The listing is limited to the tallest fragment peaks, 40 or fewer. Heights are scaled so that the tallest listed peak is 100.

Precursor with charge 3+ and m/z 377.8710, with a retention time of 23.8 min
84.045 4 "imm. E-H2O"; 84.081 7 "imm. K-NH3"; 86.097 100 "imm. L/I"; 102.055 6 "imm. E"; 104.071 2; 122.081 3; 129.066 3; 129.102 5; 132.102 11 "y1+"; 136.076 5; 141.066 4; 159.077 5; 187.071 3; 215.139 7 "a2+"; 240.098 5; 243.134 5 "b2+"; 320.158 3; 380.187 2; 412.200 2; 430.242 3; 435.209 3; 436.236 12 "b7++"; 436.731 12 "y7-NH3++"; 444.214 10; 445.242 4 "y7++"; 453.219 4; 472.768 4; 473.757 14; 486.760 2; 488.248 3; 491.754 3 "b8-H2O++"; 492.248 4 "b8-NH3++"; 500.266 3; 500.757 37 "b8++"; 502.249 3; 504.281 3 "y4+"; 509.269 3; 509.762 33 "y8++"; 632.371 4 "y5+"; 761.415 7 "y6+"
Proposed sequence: IEQEKRSEI
Posterior probability: 99%
Close rivals: none
Modified residues: none | Monoisotopic mass: 1130.5932 Da | Error: -1.7 ppm | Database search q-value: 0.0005 | Protein match: Thymosin beta-10 (TMSB10, P63313) | Position in protein: 35-43 | Taxon: Homo sapiens | Order not fixed by the main ion series: R6-S7

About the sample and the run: The sample was taken from Homo sapiens. Sample details: strain: HMy2.C1R transfected with HLA-B*40:02; material: B lymphoblastoid cells; extract: HLA class I-bound peptides (W6/32 immunoaffinity, acid elution). Take into account that no protease digestion was applied to these peptides. The mass spectrometer used was Q Exactive, with HCD as the fragmentation method.